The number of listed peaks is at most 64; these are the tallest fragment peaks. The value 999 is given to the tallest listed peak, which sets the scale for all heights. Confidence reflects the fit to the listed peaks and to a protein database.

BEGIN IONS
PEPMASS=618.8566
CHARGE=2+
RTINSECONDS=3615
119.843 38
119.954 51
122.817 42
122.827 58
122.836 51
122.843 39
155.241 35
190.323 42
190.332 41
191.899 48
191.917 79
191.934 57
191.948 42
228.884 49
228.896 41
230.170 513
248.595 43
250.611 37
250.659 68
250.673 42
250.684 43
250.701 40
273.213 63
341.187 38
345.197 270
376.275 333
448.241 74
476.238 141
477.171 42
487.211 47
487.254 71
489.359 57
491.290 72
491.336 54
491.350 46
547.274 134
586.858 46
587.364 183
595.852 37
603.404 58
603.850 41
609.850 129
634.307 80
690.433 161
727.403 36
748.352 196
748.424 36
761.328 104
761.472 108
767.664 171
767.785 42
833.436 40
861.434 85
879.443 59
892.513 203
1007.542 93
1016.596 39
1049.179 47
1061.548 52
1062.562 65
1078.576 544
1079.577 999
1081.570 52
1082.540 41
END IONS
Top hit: (tmt)-DMASNIK(tmt) (confidence 99%)
Modifications: a TMT 6/10/11-plex tag on the N-terminus and a TMT 6/10/11-plex tag on K7 | Elemental formula: C47[13C]8H95N11[15N]2O16S | Calculated mass: 1235.6950 Da | Mass error: +3.0 ppm | Matched intensity: 39% | Bond coverage: 6 of 6 | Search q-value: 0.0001 | Neutral mass: 1235.699 Da | Order not shown by the fragments: none
Fragment assignments:
whole tag	230.170
y1	376.275
b1	345.197
y6	892.513
b5	748.352
y4	690.433
b2	476.238
b3	547.274
precursor-H2O++	609.850
y5	761.472
b6	861.434
b4	634.307
a2	448.241
y3	603.404
y2	489.359
a6	833.436

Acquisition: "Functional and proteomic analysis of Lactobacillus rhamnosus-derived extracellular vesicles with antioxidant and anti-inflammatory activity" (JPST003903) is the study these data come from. Taxon: Lacticaseibacillus rhamnosus. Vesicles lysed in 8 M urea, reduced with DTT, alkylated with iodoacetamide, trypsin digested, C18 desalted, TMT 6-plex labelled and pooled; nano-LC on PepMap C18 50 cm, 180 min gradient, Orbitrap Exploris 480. Sample details: strain: BS-Pro-8 (KCTC 15876BP); material: bacterial vesicles (extracellular vesicles and cell-derived vesicles, pooled); method: TMT 6-plex, nano-LC C18, Orbitrap Exploris 480; tmt channels: extracellular vesicles and cell-derived vesicles. The protease used was trypsin. How were the ions fragmented? By HCD.